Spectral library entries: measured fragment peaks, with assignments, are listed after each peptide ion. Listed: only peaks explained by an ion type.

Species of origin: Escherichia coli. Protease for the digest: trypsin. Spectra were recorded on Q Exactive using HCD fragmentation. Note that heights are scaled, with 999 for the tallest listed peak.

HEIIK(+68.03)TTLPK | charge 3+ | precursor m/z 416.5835
110.072	486	H immonium
129.102	214	y1-H2O
130.087	111	y1-NH3
147.113	165	y1
226.155	172	y2-H2O
244.166	999	y2
267.109	640	b2
362.183	526	b3-H2O
380.193	489	b3
493.277	284	b4
559.342	263	y5
Match confidence: 99%

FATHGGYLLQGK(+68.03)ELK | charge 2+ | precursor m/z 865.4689
110.072	999	H immonium
120.081	192	F immonium
129.102	355	y1-H2O
130.087	200	y1-NH3
136.076	146	Y immonium
147.113	350	y1
186.087	218	int(QG)
191.118	115	a2
195.088	178	int(HG)
219.113	195	b2
239.114	271	int(TH)
254.150	174	int(GK(+68.03))
260.197	286	y2
371.229	140	y3-H2O
383.192	163	int(GK(+68.03)E)
429.223	164	a4
457.220	123	b4
642.384	358	y5
705.891	335	y12(2+)
734.325	189	b7
770.441	152	y6
847.407	183	b8
883.529	199	y7
960.493	135	b9
996.611	117	y8
1088.556	117	b10
1216.698	197	y10
1273.718	480	y11
Match confidence: 99%

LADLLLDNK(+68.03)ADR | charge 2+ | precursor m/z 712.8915
157.134	185	a2
175.119	260	y1
185.129	214	b2
199.181	93	int(LL-CO)
201.123	121	int(DL-CO)
227.175	130	int(LL)
229.118	130	int(DL)
272.162	16	a3
290.146	41	y2
300.155	999	b3
340.260	37	int(LLL)
342.203	104	int(DLL)
361.184	59	y3
385.245	199	a4
395.228	19	b4-H2O
413.239	256	b4
455.287	38	int(DLLL)
498.330	59	a5
526.324	77	b5
557.308	53	y4
671.348	322	y5
786.374	498	y6
882.431	32	y7-NH3
899.458	766	y7
1012.542	438	y8
1125.630	100	y9
1240.657	132	y10
Match confidence: 99%